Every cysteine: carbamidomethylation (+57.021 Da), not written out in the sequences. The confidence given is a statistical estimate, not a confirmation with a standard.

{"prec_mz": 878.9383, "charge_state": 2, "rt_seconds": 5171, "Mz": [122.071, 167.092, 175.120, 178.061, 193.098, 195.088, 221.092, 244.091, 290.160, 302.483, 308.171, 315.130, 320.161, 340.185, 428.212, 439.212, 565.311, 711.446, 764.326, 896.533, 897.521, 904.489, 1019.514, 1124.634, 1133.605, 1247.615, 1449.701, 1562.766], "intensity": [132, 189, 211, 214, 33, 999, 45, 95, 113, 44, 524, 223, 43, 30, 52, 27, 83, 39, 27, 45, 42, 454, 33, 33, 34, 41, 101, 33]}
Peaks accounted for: y1 175.120, y4 565.311, y7 904.489, y8 1019.514, y10 1247.615, y12 1449.701, b2 195.088, b3 308.171, b4 439.212, b3-H2O 290.160, a2 167.092, int PLE 340.185
Matches:
#1 GHLMADIDPLEYVQR, very strong
PTMs: none
Calculated mass: 1755.8614 Da
Error: +0.4 ppm
Matched intensity: 71%
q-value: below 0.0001
Order not shown by the fragments: G1-H2, D6-I7, P9-E11, Y12-Q14

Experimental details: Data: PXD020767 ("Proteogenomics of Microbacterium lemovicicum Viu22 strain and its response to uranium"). Biological source: Microbacterium sp. LEw-1055. The protease here was trypsin. Analysis was carried out on Q Exactive HF.